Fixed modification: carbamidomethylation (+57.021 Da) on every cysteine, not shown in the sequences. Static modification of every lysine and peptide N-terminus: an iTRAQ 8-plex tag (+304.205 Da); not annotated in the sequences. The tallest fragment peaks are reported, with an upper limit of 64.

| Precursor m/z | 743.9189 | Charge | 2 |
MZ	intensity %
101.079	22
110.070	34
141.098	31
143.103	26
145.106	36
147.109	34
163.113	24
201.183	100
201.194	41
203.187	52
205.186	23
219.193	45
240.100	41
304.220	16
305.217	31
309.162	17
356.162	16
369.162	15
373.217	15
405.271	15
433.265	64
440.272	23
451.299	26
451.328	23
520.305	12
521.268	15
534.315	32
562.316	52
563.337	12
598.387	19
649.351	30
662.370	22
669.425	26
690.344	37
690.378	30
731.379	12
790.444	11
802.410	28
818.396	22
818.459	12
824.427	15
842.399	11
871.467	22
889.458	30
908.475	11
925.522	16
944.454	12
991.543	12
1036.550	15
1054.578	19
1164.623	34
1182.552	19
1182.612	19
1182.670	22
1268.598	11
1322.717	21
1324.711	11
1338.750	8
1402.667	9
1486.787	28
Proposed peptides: {"QEQQAFK": "high"}
Formula: C52[13C]14H107N17[15N]2O19 | Precursor mass error: -11.3 ppm | Source protein: Cytoskeleton-associated protein 4 (Ckap4, D3ZH41) | Protein positions: 313-319 | Protein's organism: Rattus norvegicus | Neutral mass: 1485.823 Da | Residues whose order the peaks leave open: none
Peak labels:
405.27 a(1)
433.27 b(1)
534.32 a(2)
562.32 b(2)
598.39 y(2)
662.37 a(3)
669.43 y(3)
690.38 b(3)
871.47 b(5)-H2O
889.46 b(5)
1036.55 b(6)
1054.58 y(6)

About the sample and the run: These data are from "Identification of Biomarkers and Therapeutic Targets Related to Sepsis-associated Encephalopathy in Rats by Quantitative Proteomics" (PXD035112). Taxonomy: Rattus norvegicus. Sample conditions: strain: Sprague-Dawley; material: whole brain tissue; time: 24 h after surgery; mixed groups: cecal ligation and puncture sepsis and sham surgery. The digest was prepared with trypsin. Tandem mass spectra were obtained on TripleTOF 5600.